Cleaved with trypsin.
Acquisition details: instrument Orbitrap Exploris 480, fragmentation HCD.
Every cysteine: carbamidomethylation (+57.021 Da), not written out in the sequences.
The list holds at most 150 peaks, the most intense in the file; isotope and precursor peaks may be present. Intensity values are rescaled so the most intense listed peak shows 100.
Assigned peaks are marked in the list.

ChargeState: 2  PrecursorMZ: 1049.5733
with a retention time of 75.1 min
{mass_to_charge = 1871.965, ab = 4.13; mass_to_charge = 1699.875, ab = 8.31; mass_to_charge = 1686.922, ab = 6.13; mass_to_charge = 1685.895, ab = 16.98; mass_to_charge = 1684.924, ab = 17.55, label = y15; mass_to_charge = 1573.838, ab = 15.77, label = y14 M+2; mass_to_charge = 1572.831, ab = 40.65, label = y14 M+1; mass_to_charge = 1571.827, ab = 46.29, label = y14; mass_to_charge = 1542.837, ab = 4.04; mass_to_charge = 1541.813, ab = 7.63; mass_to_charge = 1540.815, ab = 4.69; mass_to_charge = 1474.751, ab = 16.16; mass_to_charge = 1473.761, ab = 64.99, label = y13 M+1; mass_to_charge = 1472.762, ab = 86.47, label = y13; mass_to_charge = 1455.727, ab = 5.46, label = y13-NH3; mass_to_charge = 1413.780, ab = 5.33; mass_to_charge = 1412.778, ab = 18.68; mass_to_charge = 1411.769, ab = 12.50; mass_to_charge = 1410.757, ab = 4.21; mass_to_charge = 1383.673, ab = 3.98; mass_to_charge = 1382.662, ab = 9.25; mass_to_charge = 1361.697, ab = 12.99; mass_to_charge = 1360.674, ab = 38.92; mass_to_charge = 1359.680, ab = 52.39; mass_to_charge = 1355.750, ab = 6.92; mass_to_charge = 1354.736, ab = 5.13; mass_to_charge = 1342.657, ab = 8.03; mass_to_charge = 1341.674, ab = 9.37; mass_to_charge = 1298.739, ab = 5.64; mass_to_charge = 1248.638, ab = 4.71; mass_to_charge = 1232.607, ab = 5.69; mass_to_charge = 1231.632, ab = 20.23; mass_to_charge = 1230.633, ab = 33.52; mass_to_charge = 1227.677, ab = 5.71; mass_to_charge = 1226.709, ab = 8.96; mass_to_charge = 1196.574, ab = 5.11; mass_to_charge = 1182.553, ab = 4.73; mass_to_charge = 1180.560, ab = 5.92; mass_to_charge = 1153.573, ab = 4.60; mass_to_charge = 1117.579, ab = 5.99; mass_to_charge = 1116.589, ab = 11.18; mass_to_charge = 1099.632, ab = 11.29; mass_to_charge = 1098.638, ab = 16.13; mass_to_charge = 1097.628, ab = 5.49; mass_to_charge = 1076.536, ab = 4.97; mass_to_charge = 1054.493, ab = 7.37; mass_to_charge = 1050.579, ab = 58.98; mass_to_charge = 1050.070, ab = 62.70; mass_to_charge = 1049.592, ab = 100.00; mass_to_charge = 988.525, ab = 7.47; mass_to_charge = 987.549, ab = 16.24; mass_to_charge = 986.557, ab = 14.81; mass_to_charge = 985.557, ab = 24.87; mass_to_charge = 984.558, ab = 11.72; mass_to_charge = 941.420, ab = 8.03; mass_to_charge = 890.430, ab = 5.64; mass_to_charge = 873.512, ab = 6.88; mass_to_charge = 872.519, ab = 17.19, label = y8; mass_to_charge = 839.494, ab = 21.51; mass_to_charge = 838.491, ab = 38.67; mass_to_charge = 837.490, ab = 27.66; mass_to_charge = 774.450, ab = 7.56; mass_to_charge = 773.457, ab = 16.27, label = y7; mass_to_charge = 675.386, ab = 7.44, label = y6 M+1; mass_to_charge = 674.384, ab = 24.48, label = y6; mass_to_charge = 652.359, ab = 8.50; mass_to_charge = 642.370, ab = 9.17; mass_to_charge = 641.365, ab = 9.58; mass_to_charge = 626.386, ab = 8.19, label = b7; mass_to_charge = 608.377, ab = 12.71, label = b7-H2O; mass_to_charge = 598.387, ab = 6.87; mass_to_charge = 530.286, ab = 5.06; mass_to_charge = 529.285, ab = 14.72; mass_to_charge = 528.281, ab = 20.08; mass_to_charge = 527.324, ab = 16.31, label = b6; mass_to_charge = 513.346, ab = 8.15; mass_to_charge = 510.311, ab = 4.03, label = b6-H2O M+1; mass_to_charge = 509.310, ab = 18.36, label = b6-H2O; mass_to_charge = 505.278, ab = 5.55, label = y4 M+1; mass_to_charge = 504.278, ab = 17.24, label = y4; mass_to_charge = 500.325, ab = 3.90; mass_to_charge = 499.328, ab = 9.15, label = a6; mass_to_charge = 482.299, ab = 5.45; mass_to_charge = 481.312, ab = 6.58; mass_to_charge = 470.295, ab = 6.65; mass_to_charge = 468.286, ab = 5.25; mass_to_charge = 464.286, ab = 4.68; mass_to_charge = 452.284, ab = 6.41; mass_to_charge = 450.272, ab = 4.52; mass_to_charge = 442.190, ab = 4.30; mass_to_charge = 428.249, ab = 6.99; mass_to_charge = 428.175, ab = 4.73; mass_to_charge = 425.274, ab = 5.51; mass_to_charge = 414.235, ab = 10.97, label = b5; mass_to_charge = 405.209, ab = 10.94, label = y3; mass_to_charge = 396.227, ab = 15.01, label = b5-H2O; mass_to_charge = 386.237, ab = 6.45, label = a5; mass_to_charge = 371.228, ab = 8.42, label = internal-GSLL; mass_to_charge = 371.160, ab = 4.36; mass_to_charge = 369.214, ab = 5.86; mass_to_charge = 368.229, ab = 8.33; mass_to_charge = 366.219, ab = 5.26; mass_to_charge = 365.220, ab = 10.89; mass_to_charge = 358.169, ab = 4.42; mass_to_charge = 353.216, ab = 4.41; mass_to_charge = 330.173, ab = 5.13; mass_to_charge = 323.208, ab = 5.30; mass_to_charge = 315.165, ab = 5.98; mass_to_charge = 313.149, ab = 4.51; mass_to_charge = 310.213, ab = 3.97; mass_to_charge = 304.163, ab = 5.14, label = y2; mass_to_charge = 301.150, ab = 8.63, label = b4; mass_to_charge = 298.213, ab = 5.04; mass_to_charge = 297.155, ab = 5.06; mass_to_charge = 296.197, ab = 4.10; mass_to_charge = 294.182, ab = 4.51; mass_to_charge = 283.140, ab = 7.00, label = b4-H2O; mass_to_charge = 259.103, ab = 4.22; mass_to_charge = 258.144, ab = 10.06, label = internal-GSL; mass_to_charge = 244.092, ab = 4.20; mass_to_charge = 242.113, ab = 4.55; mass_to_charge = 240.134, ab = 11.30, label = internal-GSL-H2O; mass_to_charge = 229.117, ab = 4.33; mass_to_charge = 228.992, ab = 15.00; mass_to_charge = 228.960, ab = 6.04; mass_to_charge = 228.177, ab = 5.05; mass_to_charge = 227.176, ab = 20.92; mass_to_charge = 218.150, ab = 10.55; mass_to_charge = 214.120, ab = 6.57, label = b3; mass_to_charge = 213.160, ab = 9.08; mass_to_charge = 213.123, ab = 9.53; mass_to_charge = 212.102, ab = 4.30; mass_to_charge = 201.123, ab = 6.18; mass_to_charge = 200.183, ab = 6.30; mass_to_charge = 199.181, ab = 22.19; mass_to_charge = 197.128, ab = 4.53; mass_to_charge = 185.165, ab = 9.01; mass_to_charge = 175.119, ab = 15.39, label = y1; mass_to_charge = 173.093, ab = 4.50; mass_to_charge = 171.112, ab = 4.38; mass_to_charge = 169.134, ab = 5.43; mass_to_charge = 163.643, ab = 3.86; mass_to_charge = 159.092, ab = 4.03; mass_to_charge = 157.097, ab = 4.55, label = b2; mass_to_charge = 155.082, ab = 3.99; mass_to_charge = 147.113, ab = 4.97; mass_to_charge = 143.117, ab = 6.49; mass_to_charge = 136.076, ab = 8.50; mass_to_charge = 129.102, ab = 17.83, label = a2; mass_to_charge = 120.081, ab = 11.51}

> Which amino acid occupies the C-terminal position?
That is arginine (R).

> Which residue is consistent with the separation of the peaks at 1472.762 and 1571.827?
Difference 99.065, in line with valine (V) (residue mass 99.068).

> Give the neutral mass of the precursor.
The m/z less the proton mass (1.00728), all multiplied by 2, is 2097.132 Da.

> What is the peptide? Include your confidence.
GVGSLLVARDEEVVGIVTER
Assignment confidence: 90%

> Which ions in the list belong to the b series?
b2, b3, b4, b5, b6 and b7.

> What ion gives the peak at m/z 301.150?
What appears at m/z 301.150 is b4, namely the first 4 residues (GVGS), charge 1+.

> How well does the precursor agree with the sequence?
m/z (calc) = 1049.5788; error = -5.2 ppm.